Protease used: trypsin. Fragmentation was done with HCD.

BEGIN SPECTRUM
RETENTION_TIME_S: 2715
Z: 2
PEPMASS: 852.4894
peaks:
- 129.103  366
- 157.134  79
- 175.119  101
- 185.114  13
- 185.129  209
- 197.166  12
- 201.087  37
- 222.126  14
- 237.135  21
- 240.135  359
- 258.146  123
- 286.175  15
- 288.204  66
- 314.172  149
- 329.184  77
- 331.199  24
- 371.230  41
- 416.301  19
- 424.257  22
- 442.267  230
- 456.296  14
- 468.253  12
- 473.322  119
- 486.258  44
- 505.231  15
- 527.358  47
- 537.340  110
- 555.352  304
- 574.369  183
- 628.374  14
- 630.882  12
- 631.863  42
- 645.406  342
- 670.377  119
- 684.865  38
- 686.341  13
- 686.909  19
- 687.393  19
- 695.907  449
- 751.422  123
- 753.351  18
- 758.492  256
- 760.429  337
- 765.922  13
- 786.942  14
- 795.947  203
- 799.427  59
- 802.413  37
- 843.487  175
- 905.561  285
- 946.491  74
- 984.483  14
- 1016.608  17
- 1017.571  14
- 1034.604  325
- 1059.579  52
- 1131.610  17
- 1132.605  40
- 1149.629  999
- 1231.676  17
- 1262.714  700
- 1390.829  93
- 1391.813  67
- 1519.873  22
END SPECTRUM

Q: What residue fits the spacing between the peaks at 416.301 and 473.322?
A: The interval measures 57.021 and matches glycine (G), residue mass 57.021.

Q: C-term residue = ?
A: Arginine, symbol R.

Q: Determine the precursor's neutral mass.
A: That works out to 1702.964 Da: (m/z − 1.00728) × 2.

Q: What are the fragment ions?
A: 157.134 a2, 175.119 y1, 185.129 b2, 201.087 internal AE, 240.135 internal EK-H2O, 258.146 internal EK, 286.175 a3, 288.204 y2, 314.172 b3, 329.184 internal AEK, 371.230 internal EKI, 416.301 y3, 424.257 b4-H2O, 442.267 b4, 456.296 y4-NH3, 473.322 y4, 486.258 internal EKID, 505.231 internal IDEF, 527.358 a5, 537.340 b5-H2O, 555.352 b5, 574.369 y5, 628.374 y6-NH3, 631.863 y11++, 645.406 y6, 670.377 b6, 686.909 y12-H2O++, 687.393 y12-NH3++, 695.907 y12++, 751.422 y13-H2O++, 758.492 y7, 760.429 y13++, 786.942 y14-H2O++, 795.947 y14++, 799.427 b7, 843.487 prec-H2O++, 905.561 y8, 946.491 b8, 1017.571 y9-NH3, 1034.604 y9, 1059.579 b9, 1131.610 y10-H2O, 1132.605 y10-NH3, 1149.629 y10, 1262.714 y11

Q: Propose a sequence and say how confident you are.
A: IAEKIDEFLATGKLR, 0.99

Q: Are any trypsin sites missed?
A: 2: after K4 and K13.

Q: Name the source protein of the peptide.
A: DNA polymerase beta (POLB, P06746), residues 69 to 83.